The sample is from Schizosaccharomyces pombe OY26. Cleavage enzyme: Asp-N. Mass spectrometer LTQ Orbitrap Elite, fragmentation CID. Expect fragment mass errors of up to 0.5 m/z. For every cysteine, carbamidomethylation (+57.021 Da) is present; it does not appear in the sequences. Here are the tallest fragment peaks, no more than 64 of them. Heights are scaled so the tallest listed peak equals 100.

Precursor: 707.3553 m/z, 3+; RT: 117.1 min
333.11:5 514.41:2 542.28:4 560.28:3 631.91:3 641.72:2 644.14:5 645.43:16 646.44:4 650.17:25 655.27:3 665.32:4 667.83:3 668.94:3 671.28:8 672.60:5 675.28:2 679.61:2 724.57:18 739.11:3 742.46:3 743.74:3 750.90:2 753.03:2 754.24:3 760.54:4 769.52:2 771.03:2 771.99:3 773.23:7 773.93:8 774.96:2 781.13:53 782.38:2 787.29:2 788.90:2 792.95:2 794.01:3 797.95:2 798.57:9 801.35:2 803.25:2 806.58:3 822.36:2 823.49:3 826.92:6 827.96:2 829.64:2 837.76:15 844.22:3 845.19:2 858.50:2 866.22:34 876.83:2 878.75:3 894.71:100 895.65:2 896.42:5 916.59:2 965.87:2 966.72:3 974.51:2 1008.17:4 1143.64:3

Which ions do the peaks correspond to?
645.43 y5, 760.54 y6 +D, 631.91 y10^2+, 724.57 y12^2+ +NA, 781.13 y13^2+ +L, 837.76 y14^2+ +L, 866.22 y15^2+ +G, 894.71 y16^2+ +G, 974.51 y17^2+ +C, 650.17 y17^3+, 333.11 b3 +DGC, 560.28 b6 +GGL, 787.29 b8 +LN, 858.50 b9 +A, 742.46 y6-18, 542.28 b6-18, 646.44 y5 iso1

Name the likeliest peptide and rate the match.
DGCGGLLNAFELIDPKCKL
Match confidence: 99%